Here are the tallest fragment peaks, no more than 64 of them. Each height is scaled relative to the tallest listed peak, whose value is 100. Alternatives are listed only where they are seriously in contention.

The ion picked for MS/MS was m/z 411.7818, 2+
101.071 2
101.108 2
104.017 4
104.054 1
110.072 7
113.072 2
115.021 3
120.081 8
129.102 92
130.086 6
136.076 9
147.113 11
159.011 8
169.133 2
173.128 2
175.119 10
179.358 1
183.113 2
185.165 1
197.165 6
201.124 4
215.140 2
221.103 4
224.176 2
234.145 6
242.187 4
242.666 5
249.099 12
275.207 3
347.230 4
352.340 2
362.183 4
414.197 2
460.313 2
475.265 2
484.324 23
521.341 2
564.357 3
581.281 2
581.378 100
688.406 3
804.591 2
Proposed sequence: KIPPVIR, 0.70; else other, 0.30
Measured neutral mass: 821.549 Da
Fragment assignments:
- a1, 101.11
- y1, 175.12
- b2-18, 224.18
- b2, 242.19
- y4(2+), 242.67
- y4, 484.32
- y5-17, 564.36
- y5, 581.38

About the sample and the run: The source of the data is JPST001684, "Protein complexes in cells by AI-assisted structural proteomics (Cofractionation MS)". This one is from Bacillus subtilis subsp. subtilis str. 168. Conditions of this sample: strain: 168. The digesting enzyme was trypsin. The data come from Q Exactive.